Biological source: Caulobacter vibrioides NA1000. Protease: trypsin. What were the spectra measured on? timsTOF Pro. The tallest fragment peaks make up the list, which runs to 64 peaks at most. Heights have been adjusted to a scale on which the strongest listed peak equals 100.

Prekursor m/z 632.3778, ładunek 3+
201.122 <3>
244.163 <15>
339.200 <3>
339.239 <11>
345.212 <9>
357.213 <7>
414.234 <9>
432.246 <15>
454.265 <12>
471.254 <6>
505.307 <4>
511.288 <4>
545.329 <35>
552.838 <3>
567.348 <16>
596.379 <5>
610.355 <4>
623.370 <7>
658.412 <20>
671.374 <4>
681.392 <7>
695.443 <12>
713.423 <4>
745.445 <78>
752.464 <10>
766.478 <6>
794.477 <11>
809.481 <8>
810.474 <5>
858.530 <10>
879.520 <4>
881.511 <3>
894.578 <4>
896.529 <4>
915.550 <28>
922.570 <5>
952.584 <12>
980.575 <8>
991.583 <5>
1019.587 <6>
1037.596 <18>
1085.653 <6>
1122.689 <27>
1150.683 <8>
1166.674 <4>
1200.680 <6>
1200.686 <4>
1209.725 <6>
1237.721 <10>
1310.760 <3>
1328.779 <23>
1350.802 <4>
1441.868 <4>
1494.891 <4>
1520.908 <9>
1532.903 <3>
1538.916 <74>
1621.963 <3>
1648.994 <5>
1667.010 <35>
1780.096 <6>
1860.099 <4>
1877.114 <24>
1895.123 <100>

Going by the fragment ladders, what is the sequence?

The precursor sits at m/z 632.3778 with charge 3+, so the neutral mass is 1894.112 Da.

y series | from C-terminus | start H2O + H+ (19.018):
y2 244.163: +225.145 = a gap (could be K + P, in either order)
y3 345.212: +101.049 = T
y4 432.246: +87.034 = S
y5 545.329: +113.083 = L/I
y6 658.412: +113.083 = L/I
y7 745.445: +87.033 = S
y8 858.530: +113.085 = L/I
y9 915.550: +57.020 = G
y11 1085.653: +170.103 = a gap (could be A + V, or G + L/I, in either order)
y12 1200.686: +115.033 = maybe D
y13 1328.779: +128.093 = K
y14 1441.868: +113.089 = L/I
y15 1538.916: +97.048 = P
y16 1667.010: +128.094 = K
y17 1780.096: +113.086 = L/I
Step from the final y ion to the whole peptide (MH+): 115.02 = D

b series | from N-terminus | start H+ (1.007):
b ion 357.213: +356.206 = a gap, left open
b ion 454.265: +97.052 = P
b ion 567.348: +113.083 = L/I
b ion 695.443: +128.095 = K
b ion 810.474: +115.031 = maybe D
b ion 980.575: +170.101 = a gap (could be A + V, or G + L/I, in either order)
b ion 1037.596: +57.021 = G
b ion 1150.683: +113.087 = L/I
b ion 1237.721: +87.038 = S
b ion 1350.802: +113.081 = L/I

Partial sequence: DLKPLK(115.031 Da)(170.101 Da)GLSLLST(225.145 Da). Leu and Ile weigh the same, so both are written L.

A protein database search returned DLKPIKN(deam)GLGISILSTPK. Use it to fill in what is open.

N(deam) weighs 115.027, for the gap of 115.031.
GL weighs 170.106, for the gap of 170.101.
PK weighs 225.148, for the gap of 225.145.
Whole peptide: calculated 1894.114 Da, measured 1894.112.

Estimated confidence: 0.99
Ion assignments: 244.163: y2 +PK; 345.212: y3 +T; 432.246: y4 +S; 545.329: y5 +L; 658.412: y6 +I; 745.445: y7 +S; 858.530: y8 +I; 915.550: y9 +G; 1085.653: y11 +GL; 1200.686: y12 +N(deam); 1328.779: y13 +K; 1441.868: y14 +I; 1538.916: y15 +P; 1667.010: y16 +K; 1780.096: y17 +L; 357.213: b3 +DLK; 454.265: b4 +P; 567.348: b5 +I; 695.443: b6 +K; 810.474: b7 +N(deam); 980.575: b9 +GL; 1037.596: b10 +G; 1150.683: b11 +I; 1237.721: b12 +S; 1350.802: b13 +I; 414.234: y4-18; 1310.760: y13-18; 1520.908: y15-18; 1648.994: y16-18; 339.200: b3-18; 1019.587: b10-18; 610.355: b12-18^2; 1532.903: b15-18; 201.122: a2; 952.584: a9; 1122.689: a11; 1209.725: a12; 1895.123: precursor; 339.239: internal LKP; 511.288: internal PIKN(deam)G